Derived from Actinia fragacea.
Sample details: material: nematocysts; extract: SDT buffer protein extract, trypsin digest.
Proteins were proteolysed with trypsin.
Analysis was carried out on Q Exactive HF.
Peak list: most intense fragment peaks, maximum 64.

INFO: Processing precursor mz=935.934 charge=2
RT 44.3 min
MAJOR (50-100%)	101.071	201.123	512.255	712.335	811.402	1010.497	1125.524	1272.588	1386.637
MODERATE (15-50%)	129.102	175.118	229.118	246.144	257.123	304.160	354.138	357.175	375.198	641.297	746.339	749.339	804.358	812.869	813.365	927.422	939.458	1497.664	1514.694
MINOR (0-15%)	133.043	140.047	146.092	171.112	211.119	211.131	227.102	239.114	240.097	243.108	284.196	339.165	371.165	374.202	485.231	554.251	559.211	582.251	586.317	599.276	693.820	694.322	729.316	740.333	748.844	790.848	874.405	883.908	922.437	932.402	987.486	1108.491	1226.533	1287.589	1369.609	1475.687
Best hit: DLQQNFDAQVAEHAER
Confidence in the match: 99%
PTMs: none; Chemical formula: C78H119N25O29; Calculated monoisotopic mass: 1869.8606 Da; Matched intensity: 82%; Protein: Major antigen-like (LOC116302485, A0A6P8ILG1); Location: 2278-2293
Fragment assignments: 101.071 imm(Q) | 171.112 int(VA) | 175.118 y1 | 201.123 a2 | 229.118 b2 | 243.108 int(QN) | 257.123 int(QQ) | 304.160 y2 | 339.165 b3-H2O | 357.175 b3 | 371.165 int(QQN) | 375.198 y3 | 485.231 b4 | 512.255 y4 | 582.251 b5-NH3 | 599.276 b5 | 641.297 y5 | 693.820 y12^2 | 694.322 y6-H2O | 712.335 y6 | 729.316 b6-NH3 | 740.333 b13-NH3^2 | 746.339 b6 | 748.844 b13^2 | 749.339 y13-NH3^2 | 811.402 y7 | 812.869 y14-H2O^2 | 813.365 y14-NH3^2 | 922.437 y8-NH3 | 927.422 p-NH3^2 | 932.402 b8 | 939.458 y8 | 1010.497 y9 | 1108.491 y10-NH3 | 1125.524 y10 | 1272.588 y11 | 1369.609 y12-NH3 | 1386.637 y12 | 1497.664 y13-NH3 | 1514.694 y13